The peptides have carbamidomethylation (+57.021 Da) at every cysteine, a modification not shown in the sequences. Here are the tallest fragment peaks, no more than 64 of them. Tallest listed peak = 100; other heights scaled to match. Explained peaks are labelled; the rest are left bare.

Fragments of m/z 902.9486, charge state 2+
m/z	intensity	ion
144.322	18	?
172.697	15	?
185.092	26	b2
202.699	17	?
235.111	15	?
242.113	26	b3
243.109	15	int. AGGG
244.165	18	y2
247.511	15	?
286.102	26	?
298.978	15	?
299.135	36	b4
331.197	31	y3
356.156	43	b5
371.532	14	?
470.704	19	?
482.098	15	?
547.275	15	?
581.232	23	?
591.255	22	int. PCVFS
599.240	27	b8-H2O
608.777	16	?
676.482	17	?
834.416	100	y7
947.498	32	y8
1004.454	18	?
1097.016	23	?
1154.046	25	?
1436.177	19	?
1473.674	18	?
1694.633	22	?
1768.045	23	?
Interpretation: [+42.0106]-AAGGGSSSLQLPCVFSPK (prob. 90%)
Elemental formula: C78H125N21O26S; Precursor mass error: +0.1 ppm; Matched intensity: 49%; Neutral mass: 1803.883 Da

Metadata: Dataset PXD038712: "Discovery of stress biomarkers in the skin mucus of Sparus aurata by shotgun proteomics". Material from Sparus aurata was analysed. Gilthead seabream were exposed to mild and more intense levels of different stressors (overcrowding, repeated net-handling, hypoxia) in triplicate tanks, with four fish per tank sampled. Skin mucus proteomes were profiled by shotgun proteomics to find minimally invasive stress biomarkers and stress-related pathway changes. The sample: material: skin mucus; treatment: hypoxia. Proteolytic enzyme: trypsin. Source instrument: Q Exactive.